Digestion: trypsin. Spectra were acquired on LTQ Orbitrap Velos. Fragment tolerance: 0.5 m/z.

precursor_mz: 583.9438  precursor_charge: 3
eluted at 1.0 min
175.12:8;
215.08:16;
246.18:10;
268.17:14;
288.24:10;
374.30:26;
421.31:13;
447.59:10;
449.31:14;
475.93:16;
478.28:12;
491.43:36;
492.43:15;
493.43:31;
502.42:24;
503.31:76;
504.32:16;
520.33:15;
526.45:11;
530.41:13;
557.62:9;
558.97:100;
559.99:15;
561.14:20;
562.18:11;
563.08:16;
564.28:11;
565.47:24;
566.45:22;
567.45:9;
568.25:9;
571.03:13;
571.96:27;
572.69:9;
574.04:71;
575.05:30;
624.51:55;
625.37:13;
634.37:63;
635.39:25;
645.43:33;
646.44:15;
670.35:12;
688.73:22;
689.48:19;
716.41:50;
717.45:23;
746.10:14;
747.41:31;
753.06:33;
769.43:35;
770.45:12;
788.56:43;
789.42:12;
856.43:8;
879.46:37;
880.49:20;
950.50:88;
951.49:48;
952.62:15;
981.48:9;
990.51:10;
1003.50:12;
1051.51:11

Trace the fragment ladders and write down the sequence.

The neutral mass is 1748.810 Da for the 3+ precursor at m/z 583.9438.

Take water plus a proton (19.018) as the start and read the y series from the C-terminus:
y1 175.12: +156.10 = R
y2 246.18: +71.06 = A
y3 374.30: +128.12 = K/Q
y4 503.31: +129.01 = E
y5 634.37: +131.06 = M
y6 747.41: +113.04 = L/I
y8 981.48: +234.07 = a mass that would fit A + Y, or F + S, or H + P, or M(+15.99) + S
Intact peptide (MH+) less the final y ion: 768.34 = a stretch that the mass alone does not identify

b series, reading in from the N-terminus, initial value a proton (1.007):
b? 670.35: +669.34 = a stretch that the mass alone does not identify
b? 769.43: +99.08 = V
b? 856.43: +87.00 = S
b? 1003.50: +147.07 = perhaps F, or M(+15.99)

Combined: [669.34]VS[147.07]LME(K/Q)AR. These steps give only the mass of each gap. L = Leu or Ile.

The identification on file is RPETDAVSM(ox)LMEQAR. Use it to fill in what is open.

Gap 669.34 -> RPETDA (669.308)
Gap 147.07 -> M(ox) (147.035)
Whole peptide: calculated 1748.819 Da, measured 1748.810.

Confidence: confident, 99%
Explained peaks: b10(2+) (558.97), y4 (503.31), y5 (634.37), b11(2+) (624.51), b14(2+) (788.56), y8(2+) (491.43), b7 (769.43), b13(2+) (753.06), y6 (747.41), b9-H2O(2+) (493.43), y3 (374.30), y5+i (635.39), b9(2+) (502.42), y4+i (504.32), b7+i (770.45), b9 (1003.50), b6 (670.35), y2 (246.18), y8 (981.48), b8 (856.43), y1 (175.12)